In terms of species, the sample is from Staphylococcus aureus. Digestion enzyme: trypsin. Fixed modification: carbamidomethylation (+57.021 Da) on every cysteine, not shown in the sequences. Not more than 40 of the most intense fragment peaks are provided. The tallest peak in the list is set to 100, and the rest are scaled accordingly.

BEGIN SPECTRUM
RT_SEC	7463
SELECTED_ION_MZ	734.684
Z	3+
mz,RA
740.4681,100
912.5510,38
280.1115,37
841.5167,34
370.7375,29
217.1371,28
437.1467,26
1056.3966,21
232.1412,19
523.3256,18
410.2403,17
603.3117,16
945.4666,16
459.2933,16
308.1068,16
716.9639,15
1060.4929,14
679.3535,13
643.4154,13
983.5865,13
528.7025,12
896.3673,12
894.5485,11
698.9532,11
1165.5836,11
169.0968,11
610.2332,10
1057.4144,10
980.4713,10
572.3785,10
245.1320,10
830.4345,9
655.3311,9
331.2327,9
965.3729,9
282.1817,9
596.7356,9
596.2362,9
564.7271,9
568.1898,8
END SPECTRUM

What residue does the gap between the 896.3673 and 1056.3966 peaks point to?
The spacing comes out at 160.0293. That corresponds to cysteine (C) with carbamidomethylation, residue mass 160.0306.

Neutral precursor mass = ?
2201.030 Da, found by subtracting 1.00728 from the m/z and multiplying the difference by 3.

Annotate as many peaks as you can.
169.0968 -> internal-PA, 280.1115 -> a2+, 282.1817 -> internal-PAI, 308.1068 -> b2+, 331.2327 -> y3+, 370.7375 -> y7++, 410.2403 -> internal-PAIQ, 437.1467 -> b3+, 459.2933 -> y4+, 523.3256 -> internal-PAIQL, 528.7025 -> b8++, 568.1898 -> b4+, 572.3785 -> y5+, 610.2332 -> b9++, 643.4154 -> y6+, 740.4681 -> y7+, 841.5167 -> y8+, 894.5485 -> y9-H2O+, 896.3673 -> b7+, 912.5510 -> y9+, 983.5865 -> y10+, 1056.3966 -> b8+

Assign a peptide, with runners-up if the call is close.
CFEMKEACYAATPAIQLAK
P(correct): 99%
Next best: none in contention

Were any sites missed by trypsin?
Cleavage was missed after K5, for a total of 1.

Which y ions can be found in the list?
y3, y4, y5, y6, y7, y8, y9 and y10.

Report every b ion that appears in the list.
b2, b3, b4, b7, b8 and b9.